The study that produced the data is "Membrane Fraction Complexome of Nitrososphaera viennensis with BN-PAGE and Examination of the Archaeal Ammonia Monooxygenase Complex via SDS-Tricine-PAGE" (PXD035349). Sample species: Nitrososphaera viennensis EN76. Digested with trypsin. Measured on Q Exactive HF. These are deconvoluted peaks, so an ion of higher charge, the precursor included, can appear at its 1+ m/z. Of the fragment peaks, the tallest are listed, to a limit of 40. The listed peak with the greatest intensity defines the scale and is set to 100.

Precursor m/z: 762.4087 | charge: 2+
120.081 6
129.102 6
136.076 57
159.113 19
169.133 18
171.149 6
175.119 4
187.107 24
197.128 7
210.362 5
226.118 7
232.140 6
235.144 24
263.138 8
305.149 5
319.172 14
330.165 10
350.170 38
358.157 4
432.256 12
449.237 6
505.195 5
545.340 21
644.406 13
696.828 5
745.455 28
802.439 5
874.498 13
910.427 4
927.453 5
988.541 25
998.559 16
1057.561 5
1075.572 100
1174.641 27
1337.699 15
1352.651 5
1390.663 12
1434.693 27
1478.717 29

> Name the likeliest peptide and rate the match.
{"SVYVSNETVIISGR": "99%"}

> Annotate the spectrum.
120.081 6 ?
129.102 6 ?
136.076 57 immonium Y
159.113 19 a2
169.133 18 ?
171.149 6 ?
175.119 4 y1
187.107 24 b2
197.128 7 ?
210.362 5 ?
226.118 7 ?
232.140 6 y2
235.144 24 VY-CO internal
263.138 8 VY internal
305.149 5 ?
319.172 14 y3
330.165 10 ETV internal
350.170 38 b3
358.157 4 ?
432.256 12 y4
449.237 6 b4
505.195 5 ?
545.340 21 y5
644.406 13 y6
696.828 5 ?
745.455 28 y7
802.439 5 ?
874.498 13 y8
910.427 4 ?
927.453 5 ?
988.541 25 y9
998.559 16 ?
1057.561 5 y10-H2O
1075.572 100 y10
1174.641 27 y11
1337.699 15 y12
1352.651 5 ?
1390.663 12 ?
1434.693 27 ?
1478.717 29 ?

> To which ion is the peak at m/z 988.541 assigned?
m/z 988.541 corresponds to y9, i.e. the last 9 residues (NETVIISGR), charge 1+.